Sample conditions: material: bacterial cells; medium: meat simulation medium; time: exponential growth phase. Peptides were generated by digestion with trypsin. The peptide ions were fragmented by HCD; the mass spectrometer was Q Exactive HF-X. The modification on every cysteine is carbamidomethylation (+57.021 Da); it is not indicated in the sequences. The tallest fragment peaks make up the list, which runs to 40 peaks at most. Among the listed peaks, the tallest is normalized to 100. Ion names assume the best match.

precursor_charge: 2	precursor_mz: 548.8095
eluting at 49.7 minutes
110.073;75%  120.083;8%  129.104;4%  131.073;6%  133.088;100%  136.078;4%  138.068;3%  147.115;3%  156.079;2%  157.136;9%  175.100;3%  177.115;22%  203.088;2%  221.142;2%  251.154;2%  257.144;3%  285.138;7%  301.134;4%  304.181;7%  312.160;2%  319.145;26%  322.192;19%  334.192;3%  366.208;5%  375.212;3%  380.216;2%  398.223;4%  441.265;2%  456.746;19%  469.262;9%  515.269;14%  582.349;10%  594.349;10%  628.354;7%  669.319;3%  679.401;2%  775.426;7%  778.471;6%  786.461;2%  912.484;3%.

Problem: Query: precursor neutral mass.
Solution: Applying (m/z − 1.00728) × 2 yields 1095.604 Da.

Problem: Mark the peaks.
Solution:
y2 +HY 319.145
y4 +PV 515.269
y5 +L 628.354
y6 +F 775.426
y7 +H 912.484
y7++ 456.746
b3 +ALH 322.192
b4 +F 469.262
b5 +L 582.349
b6 +P 679.401
b7 +V 778.471
y2-H2O 301.134
b3-H2O 304.181
a2 157.136
a4 441.265
internal LH 251.154
internal HF-CO 257.144
internal HF 285.138
internal PVH 334.192
internal LHF 398.223
H immonium 110.073
F immonium 120.083
Y immonium 136.078

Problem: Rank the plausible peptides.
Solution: ALHFLPVHY
Est. probability: 99%

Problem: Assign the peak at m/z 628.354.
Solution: At m/z 628.354: y5, corresponding to the last 5 residues (LPVHY), charge 1+.

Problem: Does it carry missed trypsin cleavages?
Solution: No.